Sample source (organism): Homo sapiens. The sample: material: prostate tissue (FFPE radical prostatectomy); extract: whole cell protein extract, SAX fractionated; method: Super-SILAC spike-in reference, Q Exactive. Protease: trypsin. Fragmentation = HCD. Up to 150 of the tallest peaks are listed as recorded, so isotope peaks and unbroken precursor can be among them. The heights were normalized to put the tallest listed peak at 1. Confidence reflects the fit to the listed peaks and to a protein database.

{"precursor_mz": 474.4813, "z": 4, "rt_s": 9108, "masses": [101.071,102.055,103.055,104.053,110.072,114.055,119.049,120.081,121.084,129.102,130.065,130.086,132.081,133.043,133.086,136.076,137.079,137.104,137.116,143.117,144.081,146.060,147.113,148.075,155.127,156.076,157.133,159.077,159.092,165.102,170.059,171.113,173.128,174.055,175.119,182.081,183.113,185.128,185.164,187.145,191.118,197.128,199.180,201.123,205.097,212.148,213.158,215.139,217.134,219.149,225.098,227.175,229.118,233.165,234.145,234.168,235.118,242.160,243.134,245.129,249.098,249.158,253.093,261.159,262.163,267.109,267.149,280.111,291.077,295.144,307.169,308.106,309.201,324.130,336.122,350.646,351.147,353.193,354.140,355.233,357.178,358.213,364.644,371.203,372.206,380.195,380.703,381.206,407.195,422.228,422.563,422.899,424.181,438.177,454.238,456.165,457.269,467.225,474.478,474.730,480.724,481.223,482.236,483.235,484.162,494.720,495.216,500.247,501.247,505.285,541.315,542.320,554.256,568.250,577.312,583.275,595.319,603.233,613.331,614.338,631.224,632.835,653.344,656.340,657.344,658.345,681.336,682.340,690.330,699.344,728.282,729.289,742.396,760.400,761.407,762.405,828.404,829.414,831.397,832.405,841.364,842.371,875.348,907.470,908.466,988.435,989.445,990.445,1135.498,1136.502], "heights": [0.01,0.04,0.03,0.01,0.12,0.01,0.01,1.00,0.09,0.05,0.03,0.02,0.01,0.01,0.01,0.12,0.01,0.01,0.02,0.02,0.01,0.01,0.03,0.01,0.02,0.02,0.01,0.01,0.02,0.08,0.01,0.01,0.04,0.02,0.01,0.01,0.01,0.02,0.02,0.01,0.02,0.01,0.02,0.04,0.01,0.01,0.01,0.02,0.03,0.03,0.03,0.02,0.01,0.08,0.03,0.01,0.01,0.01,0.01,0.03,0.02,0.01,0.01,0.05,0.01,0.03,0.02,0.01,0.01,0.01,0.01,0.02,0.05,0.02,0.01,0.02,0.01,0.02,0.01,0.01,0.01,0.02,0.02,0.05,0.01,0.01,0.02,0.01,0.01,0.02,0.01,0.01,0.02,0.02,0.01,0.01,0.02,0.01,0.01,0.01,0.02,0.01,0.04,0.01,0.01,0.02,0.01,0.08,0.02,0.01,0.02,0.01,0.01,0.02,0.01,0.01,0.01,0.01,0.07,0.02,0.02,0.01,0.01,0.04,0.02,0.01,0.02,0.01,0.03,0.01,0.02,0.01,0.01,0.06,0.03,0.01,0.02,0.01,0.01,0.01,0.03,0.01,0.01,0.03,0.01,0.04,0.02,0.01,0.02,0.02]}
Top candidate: FC(cam)ADHPFLFFIQ(deam)HSK, 99%
PTMs: carbamidomethylation on C2 and deamidation on Q12
Backbone bonds with an ion: 12 of 14
Peaks accounted for: imm(H) = 110.07 | imm(F) = 120.08 | imm(F) isotope = 121.08 | y1-18 = 129.10 | y1-17 = 130.09 | imm(C(cam)) = 133.04 | y1 = 147.11 | int IQ(deam)-28 = 215.14 | int PF-28 = 217.13 | int HS = 225.10 | int FL-28 = 233.17 | y2 = 234.15 | int FL-28 isotope = 234.17 | int HP = 235.12 | int IQ(deam) = 243.13 | int PF = 245.13 | int DH = 253.09 | int FL = 261.16 | int FL isotope = 262.16 | int Q(deam)H = 267.11 | int FF-28 = 267.15 | a2 = 280.11 | int FF = 295.14 | y5^2+ = 307.17 | b2 = 308.11 | int ADH = 324.13 | y3-18 = 353.19 | int Q(deam)HS = 354.14 | int PFL = 358.21 | b6^2+ = 364.64 | y3 = 371.20 | y3 isotope = 372.21 | int IQ(deam)H = 380.20 | y6^2+ = 380.70 | y6^2+ isotope = 381.21 | y10^3+ = 422.23 | y10^3+ isotope = 422.56 | y10^3+ 2nd isotope = 422.90 | b7^2+ = 438.18 | y7^2+ = 454.24 | int IQ(deam)HS = 467.23 | precursor^4+ = 474.48 | precursor^4+ isotope = 474.73 | y4-18 = 482.24 | y4-18 isotope = 483.24 | int C(cam)ADH = 484.16 | b8^2+ = 494.72 | y4 = 500.25 | y4 isotope = 501.25 | int PFLF = 505.29 | b9^2+ = 568.25 | y14^3+ = 583.28 | y5-18 = 595.32 | a5 = 603.23 | y5 = 613.33 | y5 isotope = 614.34 | b5 = 631.22 | y10^2+ = 632.84 | b6 = 728.28 | b6 isotope = 729.29 | y6-18 = 742.40 | y6 = 760.40 | y6 isotope = 761.41 | y6 2nd isotope = 762.41 | b7 = 875.35 | y7 = 907.47 | y7 isotope = 908.47 | b8 = 988.44 | b8 isotope = 989.45 | b8 2nd isotope = 990.45 | b9 = 1135.50 | b9 isotope = 1136.50